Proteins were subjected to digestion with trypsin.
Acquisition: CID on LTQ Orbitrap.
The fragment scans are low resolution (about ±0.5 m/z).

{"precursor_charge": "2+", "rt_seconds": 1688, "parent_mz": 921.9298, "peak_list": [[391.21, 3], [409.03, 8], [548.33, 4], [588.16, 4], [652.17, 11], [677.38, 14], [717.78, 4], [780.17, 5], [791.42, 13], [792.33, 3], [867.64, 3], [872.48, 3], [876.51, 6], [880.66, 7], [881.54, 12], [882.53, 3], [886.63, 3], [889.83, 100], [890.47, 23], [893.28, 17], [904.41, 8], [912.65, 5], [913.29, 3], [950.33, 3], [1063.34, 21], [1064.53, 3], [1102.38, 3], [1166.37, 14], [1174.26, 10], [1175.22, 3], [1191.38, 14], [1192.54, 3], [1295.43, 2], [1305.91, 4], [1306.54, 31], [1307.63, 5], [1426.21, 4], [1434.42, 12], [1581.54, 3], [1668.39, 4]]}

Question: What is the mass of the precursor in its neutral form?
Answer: That works out to 1841.845 Da: (m/z − 1.00728) × 2.

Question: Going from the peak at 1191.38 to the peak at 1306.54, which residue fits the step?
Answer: Subtraction gives 115.16, which matches the residue mass of aspartate (D) (115.03).

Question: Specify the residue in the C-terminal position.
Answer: Arginine [R].

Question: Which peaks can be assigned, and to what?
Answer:
y4+ 548.33
y5+ 677.38
y7+ 893.28
y9+ 1063.34
y10+ 1191.38
y11+ 1306.54
y12+ 1434.42
y12++ 717.78
y13+ 1581.54
y13++ 791.42
b3+ 409.03
b5+ 652.17
b6+ 780.17
b8+ 950.33
b10+ 1166.37
b11+ 1295.43
y10-NH3+ 1174.26
b3-H2O+ 391.21
y9+ isotope 1064.53
y10-NH3+ isotope 1175.22
y10+ isotope 1192.54
y11+ isotope 1307.63

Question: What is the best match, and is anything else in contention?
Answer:
1. M(ox)NFKDQGITDEMLER: 99%

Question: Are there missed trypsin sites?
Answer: The chain stayed uncut after K4, which makes 1.

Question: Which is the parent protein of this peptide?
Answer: Aldehyde-alcohol dehydrogenase (C8U37_1337, A0A2T5I843), residues 816 to 830.

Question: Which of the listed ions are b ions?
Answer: b3, b5, b6, b8, b10 and b11.

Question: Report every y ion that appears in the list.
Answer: y4, y5, y7, y9, y10, y11, y12 and y13.